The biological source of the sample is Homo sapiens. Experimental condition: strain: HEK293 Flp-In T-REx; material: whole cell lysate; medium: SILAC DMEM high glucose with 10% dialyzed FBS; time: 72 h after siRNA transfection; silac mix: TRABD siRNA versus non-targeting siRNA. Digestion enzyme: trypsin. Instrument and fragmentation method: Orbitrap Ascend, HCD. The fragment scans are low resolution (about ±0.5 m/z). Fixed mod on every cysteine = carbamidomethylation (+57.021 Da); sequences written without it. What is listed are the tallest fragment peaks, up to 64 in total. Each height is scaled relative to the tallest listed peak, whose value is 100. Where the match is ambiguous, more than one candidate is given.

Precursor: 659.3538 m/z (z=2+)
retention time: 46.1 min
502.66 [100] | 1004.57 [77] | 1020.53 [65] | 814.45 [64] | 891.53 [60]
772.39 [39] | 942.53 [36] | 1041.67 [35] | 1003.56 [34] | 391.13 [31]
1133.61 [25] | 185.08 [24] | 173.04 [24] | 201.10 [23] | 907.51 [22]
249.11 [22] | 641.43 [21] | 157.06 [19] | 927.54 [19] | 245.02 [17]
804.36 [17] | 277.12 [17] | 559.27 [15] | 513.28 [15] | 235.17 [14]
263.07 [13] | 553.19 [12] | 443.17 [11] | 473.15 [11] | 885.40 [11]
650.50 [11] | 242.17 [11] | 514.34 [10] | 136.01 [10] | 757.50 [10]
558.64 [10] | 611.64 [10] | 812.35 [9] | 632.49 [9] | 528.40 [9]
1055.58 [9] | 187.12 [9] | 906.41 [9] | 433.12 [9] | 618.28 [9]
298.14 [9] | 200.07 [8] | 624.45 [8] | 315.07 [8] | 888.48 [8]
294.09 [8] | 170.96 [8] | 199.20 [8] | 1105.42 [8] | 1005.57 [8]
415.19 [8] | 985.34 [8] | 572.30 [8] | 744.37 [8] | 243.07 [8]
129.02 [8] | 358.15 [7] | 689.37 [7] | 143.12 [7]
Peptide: ALIESYQNLTR[+10.0083]
Confidence: 99%
Modified residues: a heavy SILAC label on R11
Molecular formula: C51[13C]6H94N12[15N]4O19
Calculated mass: 1316.6964 Da
Protein match: Abl interactor 1 (ABI1, Q8IZP0)
Protein's organism: Homo sapiens
Ion assignments:
1020.53 → y8
891.53 → y7
1133.61 → y9 or b10
185.08 → y1 or b2
641.43 → y5
804.36 → y6
513.28 → y4
650.50 → precursor-H2O²⁺
136.01 → immonium Y
298.14 → b3